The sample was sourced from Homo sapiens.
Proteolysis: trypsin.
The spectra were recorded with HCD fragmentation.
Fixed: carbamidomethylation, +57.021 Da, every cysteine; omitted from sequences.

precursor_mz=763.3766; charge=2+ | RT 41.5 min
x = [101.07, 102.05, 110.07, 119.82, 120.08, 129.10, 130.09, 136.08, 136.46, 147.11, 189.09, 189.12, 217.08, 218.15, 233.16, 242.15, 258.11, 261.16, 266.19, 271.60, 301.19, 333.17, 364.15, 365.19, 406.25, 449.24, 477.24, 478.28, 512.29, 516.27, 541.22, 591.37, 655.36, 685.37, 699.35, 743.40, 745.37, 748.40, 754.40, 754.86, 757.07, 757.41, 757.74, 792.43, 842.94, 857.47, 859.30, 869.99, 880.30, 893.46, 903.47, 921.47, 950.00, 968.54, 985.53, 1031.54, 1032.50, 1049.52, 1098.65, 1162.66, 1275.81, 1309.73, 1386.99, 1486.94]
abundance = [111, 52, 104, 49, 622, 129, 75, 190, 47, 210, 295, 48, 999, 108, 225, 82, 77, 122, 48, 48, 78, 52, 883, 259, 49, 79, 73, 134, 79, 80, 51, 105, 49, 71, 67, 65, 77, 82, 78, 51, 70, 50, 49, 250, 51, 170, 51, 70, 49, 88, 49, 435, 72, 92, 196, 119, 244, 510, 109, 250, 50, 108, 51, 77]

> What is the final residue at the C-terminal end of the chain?
Lysine, K.

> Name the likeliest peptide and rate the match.
SEFLQESNLIM[+15.9949]AK
Confidence: 90%

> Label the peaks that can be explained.
imm Q at 101.07, imm E at 102.05, imm F at 120.08, y1-H2O at 129.10, y1-NH3 at 130.09, y1 at 147.11, a2 at 189.09, b2 at 217.08, y2 at 218.15, int. FL-CO at 233.16, int. LQ at 242.15, int. QE at 258.11, int. FL at 261.16, y3-CH4SO at 301.19, b3 at 364.15, y3 at 365.19, b4 at 477.24, y4 at 478.28, y9-H2O 2+ at 516.27, parent-NH3 2+ at 754.86, y7 at 792.43, y8-CH4SO at 857.47, y8-H2O at 903.47, y8 at 921.47, y9-CH4SO at 985.53, y9-NH3 at 1032.50, y9 at 1049.52

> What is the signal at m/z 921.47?
The signal at m/z 921.47 is annotated y8: the last 8 residues (ESNLIMAK), charge 1+.

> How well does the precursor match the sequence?
By calculation the m/z is 763.3820, which means an error of -7.0 ppm.